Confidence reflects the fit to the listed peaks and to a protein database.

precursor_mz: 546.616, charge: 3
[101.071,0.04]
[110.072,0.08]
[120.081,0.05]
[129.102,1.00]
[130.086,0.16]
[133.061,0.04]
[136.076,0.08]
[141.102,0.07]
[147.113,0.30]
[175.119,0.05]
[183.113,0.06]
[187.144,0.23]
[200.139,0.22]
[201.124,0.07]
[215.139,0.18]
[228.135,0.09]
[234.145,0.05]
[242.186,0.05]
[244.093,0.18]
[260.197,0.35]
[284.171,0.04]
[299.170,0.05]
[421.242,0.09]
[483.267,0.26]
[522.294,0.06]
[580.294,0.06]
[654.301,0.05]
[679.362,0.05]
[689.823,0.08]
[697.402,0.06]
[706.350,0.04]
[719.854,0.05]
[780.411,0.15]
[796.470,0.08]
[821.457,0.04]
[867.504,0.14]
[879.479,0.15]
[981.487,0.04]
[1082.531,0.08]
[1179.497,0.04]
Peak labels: 147.11 = y1, 260.20 = y2, 522.29 = y4, 821.46 = y6, 981.49 = y7, 1082.53 = y8, 719.85 = y11 2+, 200.14 = b2, 689.82 = b11 2+, 129.10 = y1-H2O, 130.09 = y1-NH3, 242.19 = y2-H2O, 183.11 = b2-NH3, 101.07 = immonium Q, 120.08 = immonium F
Rank 1: AKDQLTC[Carbamidomethyl]NK[Carbamidomethyl]FDLK (leaning, 75%)
Precursor neutral mass: 1636.826 Da

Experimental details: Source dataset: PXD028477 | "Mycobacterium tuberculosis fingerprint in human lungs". Organisms in this study: Homo sapiens and Mycobacterium tuberculosis H37Rv. The sample: material: exhaled breath condensate; extract: total protein, trypsin digest. The digestion used trypsin. Measurements were performed with Q Exactive HF-X as the instrument.